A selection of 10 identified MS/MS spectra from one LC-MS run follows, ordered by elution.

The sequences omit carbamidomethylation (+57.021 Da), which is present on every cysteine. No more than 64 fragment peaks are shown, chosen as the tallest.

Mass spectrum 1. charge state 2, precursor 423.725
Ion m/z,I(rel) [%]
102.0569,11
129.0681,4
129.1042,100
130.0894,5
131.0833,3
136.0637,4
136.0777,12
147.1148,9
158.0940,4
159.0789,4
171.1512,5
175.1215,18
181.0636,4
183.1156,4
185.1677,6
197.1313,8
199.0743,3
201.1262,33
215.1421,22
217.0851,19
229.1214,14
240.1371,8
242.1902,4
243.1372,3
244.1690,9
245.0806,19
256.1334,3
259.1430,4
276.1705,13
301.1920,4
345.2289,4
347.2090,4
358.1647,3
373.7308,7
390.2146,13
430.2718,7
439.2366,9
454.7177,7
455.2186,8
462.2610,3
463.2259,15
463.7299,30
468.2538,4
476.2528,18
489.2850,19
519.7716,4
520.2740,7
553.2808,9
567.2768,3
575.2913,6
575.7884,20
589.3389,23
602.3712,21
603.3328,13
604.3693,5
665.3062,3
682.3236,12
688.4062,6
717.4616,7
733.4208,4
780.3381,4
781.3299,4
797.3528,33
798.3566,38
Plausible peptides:
* DELVNTR 98%
Fragment ions: 102.0569 imm E, 158.0940 y1-NH3, 175.1215 y1, 217.0851 a2, 245.0806 b2, 259.1430 y2-NH3, 276.1705 y2, 358.1647 b3, 390.2146 y3, 489.2850 y4, 602.3712 y5
Probable second peptide in the scan: VEIKDENYTR, 3+, precursor 422.89. Ions: 229.1214 b2, 439.2366 y3, 553.2808 y4, 682.3236 y5, 797.3528 y6

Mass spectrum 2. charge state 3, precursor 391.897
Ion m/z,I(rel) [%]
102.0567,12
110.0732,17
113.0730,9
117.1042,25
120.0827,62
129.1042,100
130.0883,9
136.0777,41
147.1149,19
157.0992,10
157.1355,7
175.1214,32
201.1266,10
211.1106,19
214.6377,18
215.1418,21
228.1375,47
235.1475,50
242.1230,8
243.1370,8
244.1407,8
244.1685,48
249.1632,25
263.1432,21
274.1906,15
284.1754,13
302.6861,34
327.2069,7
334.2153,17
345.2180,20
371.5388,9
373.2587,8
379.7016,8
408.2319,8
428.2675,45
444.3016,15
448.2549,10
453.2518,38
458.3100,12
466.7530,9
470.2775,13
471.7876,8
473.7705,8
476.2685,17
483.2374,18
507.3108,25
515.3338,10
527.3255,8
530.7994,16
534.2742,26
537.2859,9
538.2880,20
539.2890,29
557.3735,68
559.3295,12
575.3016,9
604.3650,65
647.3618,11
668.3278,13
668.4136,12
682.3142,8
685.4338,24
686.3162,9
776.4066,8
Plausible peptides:
* IKGVELSYHK 90%
Fragment ions: 102.0567 imm E, 110.0732 imm H, 129.1042 y1-H2O, 130.0883 y1-NH3, 136.0777 imm Y, 147.1149 y1, 284.1754 y2, 379.7016 y6-H2O²⁺, 466.7530 y8²⁺, 527.3255 b5, 530.7994 y9²⁺, 534.2742 y4, 647.3618 y5, 776.4066 y6
Probable second peptide in the scan: VQVITPK, 2+, precursor 392.76. Ions: 228.1375 b2, 244.1685 y2, 327.2069 b3, 345.2180 y3, 557.3735 y5, 685.4338 y6

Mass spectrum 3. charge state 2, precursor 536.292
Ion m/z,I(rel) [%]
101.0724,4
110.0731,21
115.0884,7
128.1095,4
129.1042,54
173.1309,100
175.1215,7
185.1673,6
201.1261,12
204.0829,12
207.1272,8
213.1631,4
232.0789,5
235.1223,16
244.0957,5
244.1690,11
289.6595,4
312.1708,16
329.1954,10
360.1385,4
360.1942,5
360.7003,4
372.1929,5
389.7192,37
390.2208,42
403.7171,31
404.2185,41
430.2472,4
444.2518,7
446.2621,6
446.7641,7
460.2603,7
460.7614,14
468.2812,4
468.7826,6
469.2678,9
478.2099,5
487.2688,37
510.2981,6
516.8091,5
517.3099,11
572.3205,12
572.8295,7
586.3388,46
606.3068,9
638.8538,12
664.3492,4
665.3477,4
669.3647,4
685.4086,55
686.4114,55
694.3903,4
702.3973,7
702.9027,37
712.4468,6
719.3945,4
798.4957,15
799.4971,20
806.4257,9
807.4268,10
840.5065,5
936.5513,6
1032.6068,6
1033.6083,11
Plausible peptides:
* CAQLQNLPK 90%
Fragment ions: 101.0724 imm Q, 129.1042 y1-H2O, 204.0829 a2, 232.0789 b2, 244.1690 y2, 360.1385 b3, 712.4468 y6, 840.5065 y7
Probable second peptide in the scan: SLKDQPHIVVGTPGR, 3+, precursor 535.31. Ions: 175.1215 y1, 201.1261 b2, 329.1954 y3, 430.2472 y4, 444.2518 b4, 487.2688 y5, 586.3388 y6, 669.3647 b6, 685.4086 y7, 798.4957 y8, 806.4257 b7, 1032.6068 y10

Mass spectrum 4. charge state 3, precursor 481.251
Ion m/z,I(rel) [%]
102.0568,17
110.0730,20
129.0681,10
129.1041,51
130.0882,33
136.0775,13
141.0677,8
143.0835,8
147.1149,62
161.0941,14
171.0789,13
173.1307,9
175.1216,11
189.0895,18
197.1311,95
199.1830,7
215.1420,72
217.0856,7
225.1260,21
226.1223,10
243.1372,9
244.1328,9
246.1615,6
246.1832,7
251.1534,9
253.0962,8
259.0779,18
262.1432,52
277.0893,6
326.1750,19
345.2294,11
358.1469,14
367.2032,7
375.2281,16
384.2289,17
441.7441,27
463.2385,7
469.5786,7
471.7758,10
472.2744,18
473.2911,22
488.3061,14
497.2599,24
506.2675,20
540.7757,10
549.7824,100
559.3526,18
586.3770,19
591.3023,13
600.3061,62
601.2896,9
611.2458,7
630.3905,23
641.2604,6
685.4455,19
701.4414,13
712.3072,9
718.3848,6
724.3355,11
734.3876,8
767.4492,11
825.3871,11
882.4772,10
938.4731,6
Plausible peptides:
* ELTSEDHAALIDK 99%
Fragment ions: 102.0568 a1, 110.0730 imm H, 129.1041 y1-H2O, 130.0882 y1-NH3, 143.0835 internal AA, 147.1149 y1, 161.0941 internal TS-CO, 171.0789 internal TS-H2O, 189.0895 internal TS, 215.1420 a2, 217.0856 internal SE, 225.1260 b2-H2O, 243.1372 b2, 244.1328 y2-H2O, 253.0962 internal DH, 262.1432 y2, 326.1750 b3-H2O, 375.2281 y3, 384.2289 y7²⁺, 441.7441 y8²⁺, 497.2599 y9-H2O²⁺, 506.2675 y9²⁺, 540.7757 y10-H2O²⁺, 549.7824 y10²⁺, 559.3526 y5, 591.3023 y11-H2O²⁺, 600.3061 y11²⁺, 630.3905 y6, 767.4492 y7, 882.4772 y8
Probable second peptide in the scan: EM[Oxidation]VLQVAR, 2+, precursor 481.27. Ions: 175.1216 y1, 246.1615 y2, 277.0893 b2, 345.2294 y3, 473.2911 y4, 586.3770 y5, 685.4455 y6

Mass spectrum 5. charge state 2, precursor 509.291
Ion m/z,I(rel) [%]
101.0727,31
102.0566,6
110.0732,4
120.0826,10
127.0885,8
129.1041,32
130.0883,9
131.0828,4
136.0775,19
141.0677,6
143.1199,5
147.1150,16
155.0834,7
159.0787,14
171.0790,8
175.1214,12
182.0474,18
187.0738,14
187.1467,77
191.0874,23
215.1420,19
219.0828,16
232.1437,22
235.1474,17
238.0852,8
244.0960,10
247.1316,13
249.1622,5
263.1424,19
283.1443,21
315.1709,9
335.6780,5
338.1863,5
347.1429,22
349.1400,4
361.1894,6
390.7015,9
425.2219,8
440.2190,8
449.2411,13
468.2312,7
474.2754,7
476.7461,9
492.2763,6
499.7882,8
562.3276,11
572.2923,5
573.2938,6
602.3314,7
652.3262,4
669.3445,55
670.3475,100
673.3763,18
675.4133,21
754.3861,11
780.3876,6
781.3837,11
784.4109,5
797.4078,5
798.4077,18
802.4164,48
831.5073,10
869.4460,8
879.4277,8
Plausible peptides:
* GEGVLISTNK 90%
Fragment ions: 102.0566 imm E, 129.1041 y1-H2O, 130.0883 y1-NH3, 147.1150 y1, 159.0787 a2, 187.0738 b2, 244.0960 b3, 449.2411 y4, 562.3276 y5, 675.4133 y6, 831.5073 y8

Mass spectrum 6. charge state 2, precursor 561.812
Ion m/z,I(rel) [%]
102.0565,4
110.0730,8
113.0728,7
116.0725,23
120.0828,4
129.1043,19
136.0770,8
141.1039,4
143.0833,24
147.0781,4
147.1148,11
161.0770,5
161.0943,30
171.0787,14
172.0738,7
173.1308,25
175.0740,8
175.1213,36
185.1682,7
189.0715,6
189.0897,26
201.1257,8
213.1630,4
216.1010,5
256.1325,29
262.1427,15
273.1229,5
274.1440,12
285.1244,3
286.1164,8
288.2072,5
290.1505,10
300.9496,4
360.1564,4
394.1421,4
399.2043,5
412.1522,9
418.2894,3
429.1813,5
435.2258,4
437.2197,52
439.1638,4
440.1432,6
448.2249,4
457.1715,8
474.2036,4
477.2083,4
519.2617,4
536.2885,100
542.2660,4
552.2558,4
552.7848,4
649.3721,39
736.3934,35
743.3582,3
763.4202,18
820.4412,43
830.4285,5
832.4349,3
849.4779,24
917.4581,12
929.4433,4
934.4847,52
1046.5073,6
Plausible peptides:
* SSVLSITNSSK 99%
Fragment ions: 129.1043 y1-H2O, 147.0781 a2, 147.1148 y1, 175.0740 b2, 256.1325 b3-H2O, 274.1440 b3, 435.2258 y4, 736.3934 y7, 849.4779 y8
Probable second peptide in the scan: STNGNIVFDR, 2+, precursor 561.79. Ions: 175.1213 y1, 189.0897 b2, 290.1505 y2, 360.1564 b4, 437.2197 y3, 474.2036 b5, 536.2885 y4, 649.3721 y5, 763.4202 y6, 820.4412 y7, 934.4847 y8

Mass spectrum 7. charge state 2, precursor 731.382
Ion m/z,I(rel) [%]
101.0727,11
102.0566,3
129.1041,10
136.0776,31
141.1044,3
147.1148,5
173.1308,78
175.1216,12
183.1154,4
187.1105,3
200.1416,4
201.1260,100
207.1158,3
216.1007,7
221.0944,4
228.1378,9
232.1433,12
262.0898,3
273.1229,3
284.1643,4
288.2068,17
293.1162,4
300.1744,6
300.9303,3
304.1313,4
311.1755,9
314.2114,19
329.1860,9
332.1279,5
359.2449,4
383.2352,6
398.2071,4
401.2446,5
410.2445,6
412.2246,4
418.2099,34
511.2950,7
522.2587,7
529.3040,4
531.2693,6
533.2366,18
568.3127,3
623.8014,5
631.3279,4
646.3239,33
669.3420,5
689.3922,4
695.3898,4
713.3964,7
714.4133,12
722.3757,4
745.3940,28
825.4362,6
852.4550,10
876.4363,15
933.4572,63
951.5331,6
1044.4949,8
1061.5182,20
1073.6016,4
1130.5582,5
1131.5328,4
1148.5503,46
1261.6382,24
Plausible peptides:
* TVLSQGMVLDGEGR 99%
Fragment ions: 101.0727 imm Q, 102.0566 imm E, 173.1308 a2, 175.1216 y1, 183.1154 b2-H2O, 201.1260 b2, 216.1007 internal SQ, 232.1433 y2, 273.1229 internal SQG, 311.1755 internal LSQ-H2O, 314.2114 b3, 329.1860 internal LSQ, 383.2352 b4-H2O, 401.2446 b4, 418.2099 y4, 511.2950 b5-H2O, 522.2587 y10-H2O²⁺, 529.3040 b5, 533.2366 y5, 568.3127 b6-H2O, 631.3279 y12²⁺, 646.3239 y6, 722.3757 p-H2O²⁺, 745.3940 y7, 876.4363 y8, 933.4572 y9, 1044.4949 y10-NH3, 1061.5182 y10, 1131.5328 y11-NH3, 1148.5503 y11, 1261.6382 y12

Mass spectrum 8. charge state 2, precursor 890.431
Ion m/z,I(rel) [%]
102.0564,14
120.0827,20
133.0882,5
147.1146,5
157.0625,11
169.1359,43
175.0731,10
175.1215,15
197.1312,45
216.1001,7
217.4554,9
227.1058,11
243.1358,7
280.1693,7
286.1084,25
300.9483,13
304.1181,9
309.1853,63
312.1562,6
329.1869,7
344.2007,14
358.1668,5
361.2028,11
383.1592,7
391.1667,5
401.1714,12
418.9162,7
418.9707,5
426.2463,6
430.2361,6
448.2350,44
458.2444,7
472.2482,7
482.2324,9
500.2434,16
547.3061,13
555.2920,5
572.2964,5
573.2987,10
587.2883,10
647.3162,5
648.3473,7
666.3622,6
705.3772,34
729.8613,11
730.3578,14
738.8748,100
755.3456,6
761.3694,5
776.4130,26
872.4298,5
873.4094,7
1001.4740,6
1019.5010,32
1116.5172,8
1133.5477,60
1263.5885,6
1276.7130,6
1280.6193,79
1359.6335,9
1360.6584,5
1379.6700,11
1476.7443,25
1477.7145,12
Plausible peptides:
* SSEPVFNENAGTVSWR 99%
Fragment ions: 102.0564 imm E, 120.0827 imm F, 157.0625 b2-H2O, 169.1359 internal PV-CO, 175.0731 b2, 175.1215 y1, 197.1312 internal PV, 227.1058 internal EP, 286.1084 b3-H2O, 304.1181 b3, 329.1869 internal AGTV, 344.2007 internal PVF, 361.2028 y2, 383.1592 b4-H2O, 391.1667 internal FNE, 401.1714 b4, 448.2350 y3, 458.2444 internal PVFN, 472.2482 a5, 482.2324 b5-H2O, 500.2434 b5, 547.3061 y4, 587.2883 internal PVFNE, 647.3162 b6, 648.3473 y5, 705.3772 y6, 729.8613 y13-H2O²⁺, 730.3578 y13-NH3²⁺, 738.8748 y13²⁺, 776.4130 y7, 1019.5010 y9, 1116.5172 y10-NH3, 1133.5477 y10, 1263.5885 y11-NH3, 1280.6193 y11, 1476.7443 y13

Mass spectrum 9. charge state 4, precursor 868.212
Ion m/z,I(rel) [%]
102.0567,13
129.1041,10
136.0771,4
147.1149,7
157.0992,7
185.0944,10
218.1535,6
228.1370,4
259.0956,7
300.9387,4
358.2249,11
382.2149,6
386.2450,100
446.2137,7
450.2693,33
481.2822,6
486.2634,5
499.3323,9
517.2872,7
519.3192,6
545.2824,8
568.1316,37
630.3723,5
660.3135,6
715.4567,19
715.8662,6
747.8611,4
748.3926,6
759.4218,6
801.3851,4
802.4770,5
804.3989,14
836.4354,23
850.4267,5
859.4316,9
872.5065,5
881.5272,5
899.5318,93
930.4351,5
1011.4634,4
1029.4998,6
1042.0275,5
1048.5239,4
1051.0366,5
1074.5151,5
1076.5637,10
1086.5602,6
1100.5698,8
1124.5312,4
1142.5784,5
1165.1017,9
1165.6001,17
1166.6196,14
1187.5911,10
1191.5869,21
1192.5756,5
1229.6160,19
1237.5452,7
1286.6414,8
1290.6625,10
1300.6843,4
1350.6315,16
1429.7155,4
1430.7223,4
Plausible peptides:
* VGDTIKEDDTLLEVQNDKSVEEIPSPVTGTIK 90%
Fragment ions: 102.0567 imm E, 129.1041 a2, 147.1149 y1, 157.0992 b2, 358.2249 y7²⁺, 450.2693 y9²⁺, 486.2634 b5, 519.3192 y5, 715.4567 y7, 802.4770 y8, 881.5272 y9-H2O, 899.5318 y9, 1042.0275 b19-H2O²⁺, 1051.0366 b19²⁺, 1074.5151 b10, 1076.5637 y20-H2O²⁺, 1100.5698 b20²⁺, 1165.1017 b21²⁺, 1165.6001 b21²⁺ isotope, 1187.5911 b11, 1229.6160 b22²⁺, 1300.6843 b12, 1429.7155 b13, 1430.7223 b13 isotope
Probable second peptide in the scan: AGLGM[Oxidation]VDGM[Oxidation]LEMIPAAK, 2+, precursor 868.44. Ions: 218.1535 y2, 386.2450 y4, 446.2137 b5, 499.3323 y5, 545.2824 b6, 630.3723 y6, 660.3135 b7, 759.4218 y7, 872.5065 y8, 1191.5869 y11, 1237.5452 b12, 1290.6625 y12, 1350.6315 b13

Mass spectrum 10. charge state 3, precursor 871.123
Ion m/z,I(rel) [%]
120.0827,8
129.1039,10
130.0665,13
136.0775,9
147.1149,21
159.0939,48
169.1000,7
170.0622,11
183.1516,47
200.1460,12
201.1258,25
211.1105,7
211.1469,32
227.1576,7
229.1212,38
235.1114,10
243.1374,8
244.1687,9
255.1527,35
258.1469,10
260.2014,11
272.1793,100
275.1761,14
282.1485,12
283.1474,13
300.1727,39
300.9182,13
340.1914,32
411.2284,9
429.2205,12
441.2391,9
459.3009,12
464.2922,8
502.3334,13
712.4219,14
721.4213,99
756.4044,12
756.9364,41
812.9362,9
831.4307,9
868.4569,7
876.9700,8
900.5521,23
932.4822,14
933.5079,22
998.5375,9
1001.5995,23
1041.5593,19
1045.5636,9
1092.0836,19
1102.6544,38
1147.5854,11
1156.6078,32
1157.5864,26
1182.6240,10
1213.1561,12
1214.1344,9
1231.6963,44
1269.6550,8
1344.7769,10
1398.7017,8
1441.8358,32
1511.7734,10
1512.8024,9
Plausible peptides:
* WLETSELQIIESHLTGEADAIQK 99%
Fragment ions: 129.1039 y1-H2O, 147.1149 y1, 159.0939 imm W, 258.1469 y2-NH3, 272.1793 a2, 275.1761 y2, 300.1727 b2, 429.2205 b3, 459.3009 y4, 756.4044 y14²⁺, 812.9362 y15²⁺, 831.4307 y8, 868.4569 y16-NH3²⁺, 876.9700 y16²⁺, 932.4822 y9, 933.5079 y17²⁺, 1041.5593 y19²⁺, 1045.5636 y10, 1092.0836 y20²⁺, 1147.5854 y21-H2O²⁺, 1156.6078 y21²⁺, 1182.6240 y11, 1213.1561 y22²⁺, 1269.6550 y12, 1398.7017 y13, 1511.7734 y14

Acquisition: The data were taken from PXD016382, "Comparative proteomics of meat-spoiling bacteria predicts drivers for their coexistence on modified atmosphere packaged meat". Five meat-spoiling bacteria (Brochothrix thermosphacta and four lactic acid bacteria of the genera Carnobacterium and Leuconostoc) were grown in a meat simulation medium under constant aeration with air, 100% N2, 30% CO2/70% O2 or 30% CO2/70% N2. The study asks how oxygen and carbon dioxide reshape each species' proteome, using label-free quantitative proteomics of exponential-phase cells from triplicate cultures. Peptides were generated by digestion with trypsin. The instrument was Q Exactive HF-X, and the fragmentation method was HCD.